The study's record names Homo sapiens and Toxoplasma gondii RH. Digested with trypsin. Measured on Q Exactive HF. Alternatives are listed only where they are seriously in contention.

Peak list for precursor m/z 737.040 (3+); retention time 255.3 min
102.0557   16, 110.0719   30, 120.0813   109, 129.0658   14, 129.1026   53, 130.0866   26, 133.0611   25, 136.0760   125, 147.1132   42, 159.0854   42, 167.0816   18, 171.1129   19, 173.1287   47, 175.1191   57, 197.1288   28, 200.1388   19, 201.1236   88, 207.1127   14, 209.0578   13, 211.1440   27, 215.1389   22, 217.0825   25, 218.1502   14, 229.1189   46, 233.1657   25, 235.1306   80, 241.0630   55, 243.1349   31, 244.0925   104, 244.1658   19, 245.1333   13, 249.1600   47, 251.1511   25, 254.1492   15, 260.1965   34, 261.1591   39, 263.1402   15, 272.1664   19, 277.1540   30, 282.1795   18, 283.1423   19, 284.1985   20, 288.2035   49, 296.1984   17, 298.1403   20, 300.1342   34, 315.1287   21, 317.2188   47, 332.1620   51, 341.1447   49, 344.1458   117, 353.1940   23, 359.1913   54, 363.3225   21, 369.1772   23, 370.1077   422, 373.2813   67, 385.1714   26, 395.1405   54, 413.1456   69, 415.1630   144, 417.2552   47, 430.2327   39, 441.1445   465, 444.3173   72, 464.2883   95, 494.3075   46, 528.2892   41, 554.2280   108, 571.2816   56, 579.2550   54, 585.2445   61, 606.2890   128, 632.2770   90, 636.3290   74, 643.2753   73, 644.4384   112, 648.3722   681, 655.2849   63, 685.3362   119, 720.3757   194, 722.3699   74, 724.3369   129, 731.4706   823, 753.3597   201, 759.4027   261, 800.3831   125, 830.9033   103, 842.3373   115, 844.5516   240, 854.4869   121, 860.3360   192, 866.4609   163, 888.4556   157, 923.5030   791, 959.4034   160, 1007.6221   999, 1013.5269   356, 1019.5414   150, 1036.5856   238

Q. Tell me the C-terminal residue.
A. K, that is, lysine.

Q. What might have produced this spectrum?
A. DQPMADTSEQVYISSLALLK
Confidence: firm, 99%

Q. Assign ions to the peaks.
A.
m/z 147.1132: y1 +K
m/z 260.1965: y2 +L
m/z 373.2813: y3 +L
m/z 444.3173: y4 +A
m/z 644.4384: y6 +SL
m/z 731.4706: y7 +S
m/z 844.5516: y8 +I
m/z 1007.6221: y9 +Y
m/z 244.0925: b2 +DQ
m/z 341.1447: b3 +P
m/z 129.1026: y1-H2O
m/z 130.0866: y1-NH3
m/z 359.1913: internal SSLA
m/z 415.1630: internal PMAD
m/z 102.0557: imm E
m/z 136.0760: imm Y

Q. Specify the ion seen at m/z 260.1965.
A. The signal at m/z 260.1965 corresponds to y2, namely the last 2 residues (LK), charge 1+.

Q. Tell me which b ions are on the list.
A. b2 and b3.

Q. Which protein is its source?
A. 26S proteasome non-ATPase subunit, putative (BN1205_017070, B9PHM3, Toxoplasma gondii), residues 26 to 45.

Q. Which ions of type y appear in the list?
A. y1, y2, y3, y4, y6, y7, y8 and y9.